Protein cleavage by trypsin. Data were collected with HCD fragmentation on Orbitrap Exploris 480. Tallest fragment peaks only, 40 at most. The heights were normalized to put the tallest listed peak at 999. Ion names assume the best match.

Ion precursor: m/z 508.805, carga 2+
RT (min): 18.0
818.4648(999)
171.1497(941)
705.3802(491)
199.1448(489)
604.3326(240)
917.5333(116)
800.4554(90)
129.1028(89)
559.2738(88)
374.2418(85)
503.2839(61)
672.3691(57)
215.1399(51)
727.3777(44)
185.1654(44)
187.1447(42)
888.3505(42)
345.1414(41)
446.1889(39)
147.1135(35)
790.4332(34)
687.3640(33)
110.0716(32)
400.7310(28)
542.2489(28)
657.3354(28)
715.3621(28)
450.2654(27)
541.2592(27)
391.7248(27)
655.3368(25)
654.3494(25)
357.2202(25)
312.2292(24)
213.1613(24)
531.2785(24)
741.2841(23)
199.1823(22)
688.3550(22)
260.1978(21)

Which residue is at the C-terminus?
The residue is lysine (K).

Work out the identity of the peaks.
147.1135 [y1 +K] | 260.1978 [y2 +I] | 374.2418 [y3 +N] | 503.2839 [y4 +E] | 604.3326 [y5 +T] | 705.3802 [y6 +T] | 818.4648 [y7 +L] | 917.5333 [y8 +V] | 199.1448 [b2 +VV] | 312.2292 [b3 +L] | 129.1028 [y1-18] | 687.3640 [y6-18] | 688.3550 [y6-17] | 800.4554 [y7-18] | 400.7310 [y7-18^2] | 450.2654 [y8-18^2] | 171.1497 [a2] | 185.1654 [int VL-28] | 187.1447 [int LT-28] | 213.1613 [int VL] | 215.1399 [int LT] | 345.1414 [int TEN] | 446.1889 [int TTEN]

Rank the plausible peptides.
VVLTTENIK
How sure: near certain, 99%
Other contenders: none

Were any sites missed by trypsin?
No missed cleavages.